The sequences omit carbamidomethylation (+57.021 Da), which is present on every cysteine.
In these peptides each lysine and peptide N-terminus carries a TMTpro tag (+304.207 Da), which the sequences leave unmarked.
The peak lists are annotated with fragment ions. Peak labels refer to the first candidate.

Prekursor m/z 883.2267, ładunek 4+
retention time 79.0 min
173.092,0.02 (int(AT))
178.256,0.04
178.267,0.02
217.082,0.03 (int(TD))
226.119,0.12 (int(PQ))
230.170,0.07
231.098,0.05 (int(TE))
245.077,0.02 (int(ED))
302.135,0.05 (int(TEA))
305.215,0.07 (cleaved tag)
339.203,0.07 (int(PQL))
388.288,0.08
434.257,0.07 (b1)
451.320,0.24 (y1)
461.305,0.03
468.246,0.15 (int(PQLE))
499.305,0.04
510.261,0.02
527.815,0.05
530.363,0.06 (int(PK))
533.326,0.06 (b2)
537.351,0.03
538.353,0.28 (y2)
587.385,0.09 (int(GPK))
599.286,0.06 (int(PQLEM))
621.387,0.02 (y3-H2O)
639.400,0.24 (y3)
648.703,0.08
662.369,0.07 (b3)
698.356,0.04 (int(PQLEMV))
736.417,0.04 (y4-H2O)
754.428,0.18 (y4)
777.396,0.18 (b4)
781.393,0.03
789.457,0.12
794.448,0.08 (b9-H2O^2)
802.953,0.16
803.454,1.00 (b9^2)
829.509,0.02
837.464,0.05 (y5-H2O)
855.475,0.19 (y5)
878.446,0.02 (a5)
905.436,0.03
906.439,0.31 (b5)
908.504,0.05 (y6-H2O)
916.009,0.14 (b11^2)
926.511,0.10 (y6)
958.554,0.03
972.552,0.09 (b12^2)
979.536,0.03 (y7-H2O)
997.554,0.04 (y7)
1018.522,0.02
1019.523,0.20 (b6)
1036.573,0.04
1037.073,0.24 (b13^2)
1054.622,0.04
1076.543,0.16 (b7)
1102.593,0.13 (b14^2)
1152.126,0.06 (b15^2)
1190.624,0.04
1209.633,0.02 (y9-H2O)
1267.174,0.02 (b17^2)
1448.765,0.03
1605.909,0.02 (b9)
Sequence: EVEDELGPKPQLEMVTEAATDTSK
ID confidence: near certain, 99%
PTMs: only the fixed ones
Elemental formula: C134[13C]21H256N30[15N]6O53S
Monoisotopic mass: 3528.8691 Da
Error: +2.4 ppm
Explained intensity: 83%
Bonds covered: 20 of 23
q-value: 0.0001
Protein: Lon protease homolog, mitochondrial (Lonp1, Q8CGK3)
Position in protein: 234-257
Organism: Mus musculus
Residues the ladder does not order: P8-K9, P10-Q11, T16-E17

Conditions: Organism(s): Mus musculus. Recorded for this sample: material: heart. The enzyme used for digestion was trypsin. Note that the data were acquired on Orbitrap Fusion Lumos with HCD fragmentation.